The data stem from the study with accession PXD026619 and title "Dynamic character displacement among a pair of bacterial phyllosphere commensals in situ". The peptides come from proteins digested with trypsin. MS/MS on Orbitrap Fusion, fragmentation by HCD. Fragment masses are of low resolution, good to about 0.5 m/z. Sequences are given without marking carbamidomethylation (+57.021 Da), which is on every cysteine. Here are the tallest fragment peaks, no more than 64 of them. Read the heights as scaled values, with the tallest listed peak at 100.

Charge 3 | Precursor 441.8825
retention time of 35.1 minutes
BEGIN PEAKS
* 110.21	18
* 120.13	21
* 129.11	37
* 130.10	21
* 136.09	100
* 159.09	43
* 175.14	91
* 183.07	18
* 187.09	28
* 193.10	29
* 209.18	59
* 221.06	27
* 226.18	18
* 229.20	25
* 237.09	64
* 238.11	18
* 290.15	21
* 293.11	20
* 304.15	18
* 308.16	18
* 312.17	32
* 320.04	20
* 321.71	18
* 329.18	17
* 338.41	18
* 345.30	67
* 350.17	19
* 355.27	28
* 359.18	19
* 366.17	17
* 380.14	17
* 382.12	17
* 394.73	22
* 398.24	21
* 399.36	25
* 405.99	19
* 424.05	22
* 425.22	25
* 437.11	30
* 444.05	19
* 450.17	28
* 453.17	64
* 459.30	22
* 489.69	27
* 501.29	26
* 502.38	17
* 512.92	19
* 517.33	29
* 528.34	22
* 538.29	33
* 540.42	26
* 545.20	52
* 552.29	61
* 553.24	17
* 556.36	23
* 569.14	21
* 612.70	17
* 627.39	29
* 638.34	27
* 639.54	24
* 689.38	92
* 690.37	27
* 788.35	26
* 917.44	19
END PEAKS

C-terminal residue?
The residue is arginine (R).

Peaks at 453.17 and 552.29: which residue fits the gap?
Gap: 99.12 | Match: valine (V) | Residue mass: 99.07

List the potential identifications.
VSGYEVHVYDR
Match probability: 99%

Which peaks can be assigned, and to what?
136.09: imm. Y, 689.38: y(5), 175.14: y(1), 345.30: y(5)²⁺, 453.17: y(3), 552.29: y(4), 159.09: a(2), 187.09: b(2), 690.37: y(5)+i, 788.35: y(6), 394.73: y(6)²⁺, 459.30: y(7)²⁺, 290.15: y(2), 917.44: y(7), 110.21: imm. H, 553.24: y(4)+i, 612.70: y(10)²⁺

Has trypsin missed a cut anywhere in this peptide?
None were missed.